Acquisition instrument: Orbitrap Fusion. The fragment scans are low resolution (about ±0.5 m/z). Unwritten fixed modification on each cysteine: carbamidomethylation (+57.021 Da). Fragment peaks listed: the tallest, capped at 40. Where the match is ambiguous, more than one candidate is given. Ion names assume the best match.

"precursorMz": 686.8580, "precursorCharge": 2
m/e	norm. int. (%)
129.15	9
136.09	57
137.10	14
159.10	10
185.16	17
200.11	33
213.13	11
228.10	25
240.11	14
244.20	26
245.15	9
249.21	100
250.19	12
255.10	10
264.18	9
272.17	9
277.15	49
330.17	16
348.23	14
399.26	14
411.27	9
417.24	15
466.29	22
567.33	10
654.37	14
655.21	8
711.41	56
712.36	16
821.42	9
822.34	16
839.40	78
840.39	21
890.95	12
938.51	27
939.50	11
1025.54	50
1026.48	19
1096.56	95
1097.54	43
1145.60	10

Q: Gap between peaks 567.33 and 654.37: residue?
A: The observed gap, 87.04, agrees with the residue mass of serine (S), 87.03.

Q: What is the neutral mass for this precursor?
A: Computed: 1371.701 Da. Method: (m/z − 1.00728) × 2.

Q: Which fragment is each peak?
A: 185.16 y1 +R(+10); 466.29 y4 +PSP; 567.33 y5 +T; 654.37 y6 +S; 711.41 y7 +G; 839.40 y8 +Q; 938.51 y9 +V; 1025.54 y10 +S; 1096.56 y11 +A; 277.15 b2 +YI; 348.23 b3 +A; 264.18 y2-18; 821.42 y8-18; 822.34 y8-17; 411.27 y8-18^2; 330.17 b3-18; 417.24 b4-18; 249.21 a2; 712.36 y7 13C; 840.39 y8 13C; 939.50 y9 13C; 1026.48 y10 13C; 1097.54 y11 13C

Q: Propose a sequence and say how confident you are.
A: YIASVQGSTPSPR(+10) - 99%

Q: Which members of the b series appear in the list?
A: b2 and b3.

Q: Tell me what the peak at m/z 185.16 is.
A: mz=185.16; ion=y1; description=the last residue (R), charge 1+

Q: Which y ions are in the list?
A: y1, y4, y5, y6, y7, y8, y9, y10 and y11.